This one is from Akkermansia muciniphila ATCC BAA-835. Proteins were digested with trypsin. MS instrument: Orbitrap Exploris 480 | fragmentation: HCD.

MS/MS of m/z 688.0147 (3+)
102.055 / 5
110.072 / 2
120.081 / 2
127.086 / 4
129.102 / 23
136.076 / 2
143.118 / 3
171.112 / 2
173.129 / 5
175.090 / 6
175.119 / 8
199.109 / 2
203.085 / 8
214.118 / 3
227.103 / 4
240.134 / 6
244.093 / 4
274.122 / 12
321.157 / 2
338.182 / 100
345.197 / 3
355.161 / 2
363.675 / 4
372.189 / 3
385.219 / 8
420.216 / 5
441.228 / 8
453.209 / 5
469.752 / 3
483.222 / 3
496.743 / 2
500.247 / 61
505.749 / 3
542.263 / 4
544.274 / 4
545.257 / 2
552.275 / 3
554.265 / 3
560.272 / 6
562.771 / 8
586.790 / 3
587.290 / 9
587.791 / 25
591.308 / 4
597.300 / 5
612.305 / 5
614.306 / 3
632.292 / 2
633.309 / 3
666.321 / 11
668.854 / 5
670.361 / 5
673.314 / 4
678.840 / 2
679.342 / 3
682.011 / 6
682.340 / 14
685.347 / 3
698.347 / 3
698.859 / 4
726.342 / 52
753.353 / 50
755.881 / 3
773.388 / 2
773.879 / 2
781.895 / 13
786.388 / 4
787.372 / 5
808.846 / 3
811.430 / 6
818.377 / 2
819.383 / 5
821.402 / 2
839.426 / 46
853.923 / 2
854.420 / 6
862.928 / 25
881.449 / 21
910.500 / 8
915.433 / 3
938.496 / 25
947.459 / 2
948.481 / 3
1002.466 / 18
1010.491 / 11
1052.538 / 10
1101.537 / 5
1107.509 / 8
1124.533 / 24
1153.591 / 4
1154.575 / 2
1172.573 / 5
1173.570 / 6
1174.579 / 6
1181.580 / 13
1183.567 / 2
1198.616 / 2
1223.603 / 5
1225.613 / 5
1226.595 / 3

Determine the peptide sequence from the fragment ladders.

The 3+ precursor at m/z 688.0147 corresponds to a neutral mass of 2061.022 Da.

y series from the C-terminal end, starting value H2O + H+ (19.018):
y1 175.119: +156.101 = R
y2 338.182: +163.063 = Y
y3 453.209: +115.027 = D
y4 552.275: +99.066 = V
y5 666.321: +114.046 = N
y6 753.353: +87.032 = S
y7 881.449: +128.096 = K
y8 1010.491: +129.042 = E
y9 1124.533: +114.042 = N
y10 1223.603: +99.070 = V
Interval from the last y ion to the full peptide (MH+): 838.43 = a gap that this step does not resolve

b ions, from the N-terminus, starting at a proton (1.007):
b 385.219: +384.212 = a gap that this step does not resolve
b 500.247: +115.028 = D
b 597.300: +97.053 = P
b 726.342: +129.042 = E
b 839.426: +113.084 = L/I
b 938.496: +99.070 = V
b 1052.538: +114.042 = N
b 1181.580: +129.042 = E

Putting the steps together: (384.212 Da)DPELVNEKSNVDYR. This is not a full sequence. Read L as L or I.

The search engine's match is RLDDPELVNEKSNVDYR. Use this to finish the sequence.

- RLD: calculated 384.212, observed 384.212
Calculated mass 2061.013 Da; observed 2061.022 Da.

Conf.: 99%
Peak identities: 102.055 [imm. E], 127.086 [b2-NH3^2], 136.076 [imm. Y], 175.119 [y1], 199.109 [PE-CO internal], 214.118 [VN internal], 227.103 [PE internal], 244.093 [NE internal], 321.157 [y2-NH3], 338.182 [y2], 355.161 [b6-NH3^2], 363.675 [b6^2], 372.189 [NEK internal], 385.219 [b3], 420.216 [b7^2], 441.228 [y7^2], 453.209 [y3], 469.752 [b8^2], 483.222 [b4-NH3], 496.743 [y8-H2O^2], 500.247 [b4], 505.749 [y8^2], 552.275 [y4], 562.771 [y9^2], 597.300 [b5], 612.305 [y10^2], 666.321 [y5], 668.854 [y11^2], 682.011 [parent-H2O^3], 682.340 [parent-NH3^3], 698.347 [a6], 698.859 [b12^2], 726.342 [b6], 753.353 [y6], 755.881 [b13^2], 773.388 [y13-NH3^2], 781.895 [y13^2], 811.430 [a7], 839.426 [b7], 853.923 [b15-H2O^2], 854.420 [b15-NH3^2], 862.928 [b15^2], 881.449 [y7], 910.500 [a8], 938.496 [b8], 1010.491 [y8], 1052.538 [b9], 1107.509 [y9-NH3], 1124.533 [y9], 1153.591 [a10], 1181.580 [b10], 1223.603 [y10]
Probably mixed in: AMAVSETAWGSHK, 2+, precursor 687.83. Ions: 203.085 [b2], 274.122 [b3], 614.306 [y5], 685.347 [y6], 786.388 [y7], 915.433 [y8], 1002.466 [y9], 1101.537 [y10], 1172.573 [y11]